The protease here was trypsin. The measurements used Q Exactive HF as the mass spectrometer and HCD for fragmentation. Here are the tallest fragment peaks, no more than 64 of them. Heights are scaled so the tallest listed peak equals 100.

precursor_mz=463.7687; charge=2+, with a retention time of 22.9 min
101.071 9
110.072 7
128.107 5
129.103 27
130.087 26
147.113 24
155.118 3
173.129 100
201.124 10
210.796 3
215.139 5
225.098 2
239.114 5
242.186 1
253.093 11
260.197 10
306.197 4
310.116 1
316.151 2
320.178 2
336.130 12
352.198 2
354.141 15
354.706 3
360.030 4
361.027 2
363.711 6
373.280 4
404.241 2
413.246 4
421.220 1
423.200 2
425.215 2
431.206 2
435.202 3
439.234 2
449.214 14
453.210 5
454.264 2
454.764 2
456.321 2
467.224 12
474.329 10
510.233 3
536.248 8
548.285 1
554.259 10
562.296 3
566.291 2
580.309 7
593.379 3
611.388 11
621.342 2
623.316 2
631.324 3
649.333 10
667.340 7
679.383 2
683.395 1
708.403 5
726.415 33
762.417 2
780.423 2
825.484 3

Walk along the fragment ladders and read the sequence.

The precursor has m/z 463.7687 and charge 2+, which gives a neutral mass of 925.523 Da.

y ladder from the C-terminus, baseline water + proton = 19.018:
y1 147.113: +128.095 = K
y2 260.197: +113.084 = L/I
y3 373.280: +113.083 = L/I
y4 474.329: +101.049 = T
y5 611.388: +137.059 = H
y6 726.415: +115.027 = D
y7 825.484: +99.069 = V
From: last y ion; to: whole peptide (MH+); difference: 101.05 = T

Start at 1.007 (a proton) and follow the b series from the N-terminus:
b2 201.124: +200.117 = possibly L/I + S, or T + V (order not shown)
b3 316.151: +115.027 = D
b4 453.210: +137.059 = H
b5 554.259: +101.049 = T
b6 667.340: +113.081 = L/I
b7 780.423: +113.083 = L/I
What is left from the last b ion to MH+ less water: 128.10 = K

So the match is TVDHTILK, and its mass works out to 925.523 Da. The ladders do not distinguish L from I.

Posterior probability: 99%
Explained peaks:
147.113  y1
260.197  y2
373.280  y3
474.329  y4
611.388  y5
306.197  y5(2+)
726.415  y6
363.711  y6(2+)
825.484  y7
413.246  y7(2+)
201.124  b2
316.151  b3
453.210  b4
554.259  b5
667.340  b6
780.423  b7
129.103  y1-H2O
130.087  y1-NH3
242.186  y2-H2O
456.321  y4-H2O
593.379  y5-H2O
708.403  y6-H2O
354.706  y6-H2O(2+)
404.241  y7-H2O(2+)
435.202  b4-H2O
536.248  b5-H2O
649.333  b6-H2O
762.417  b7-H2O
173.129  a2
425.215  a4
454.764  p-H2O(2+)
215.139  int TI
225.098  int DH-CO
239.114  int HT
253.093  int DH
336.130  int DHT-H2O
352.198  int HTI
354.141  int DHT
467.224  int DHTI
110.072  H immonium